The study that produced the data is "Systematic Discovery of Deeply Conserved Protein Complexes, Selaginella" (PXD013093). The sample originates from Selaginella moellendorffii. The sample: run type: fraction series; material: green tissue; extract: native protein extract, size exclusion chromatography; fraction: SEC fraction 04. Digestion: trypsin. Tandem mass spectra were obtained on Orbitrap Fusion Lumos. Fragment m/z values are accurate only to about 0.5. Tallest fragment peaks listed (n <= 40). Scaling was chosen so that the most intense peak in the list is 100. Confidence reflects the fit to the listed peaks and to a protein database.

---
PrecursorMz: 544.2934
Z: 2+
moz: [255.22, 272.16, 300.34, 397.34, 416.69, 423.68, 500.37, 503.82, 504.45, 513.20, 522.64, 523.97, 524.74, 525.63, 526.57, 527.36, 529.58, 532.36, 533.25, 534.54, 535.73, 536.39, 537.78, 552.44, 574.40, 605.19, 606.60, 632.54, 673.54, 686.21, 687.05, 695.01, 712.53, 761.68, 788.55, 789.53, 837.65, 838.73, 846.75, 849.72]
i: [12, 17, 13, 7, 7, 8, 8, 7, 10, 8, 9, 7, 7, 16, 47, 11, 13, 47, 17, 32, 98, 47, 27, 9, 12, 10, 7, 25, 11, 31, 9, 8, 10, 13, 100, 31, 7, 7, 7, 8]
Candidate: WLDVQGLEK (0.90)
Modified residues: none
Precursor mass error: +1.2 ppm
Share of listed intensity explained: 37%
Observed mass: 1086.572 Da
Interpreted peaks: a2 272.16; b2 300.34; b3-18 397.34; p-18^2 535.73; y5 574.40; y6 673.54; y7 788.55; y7 iso1 789.53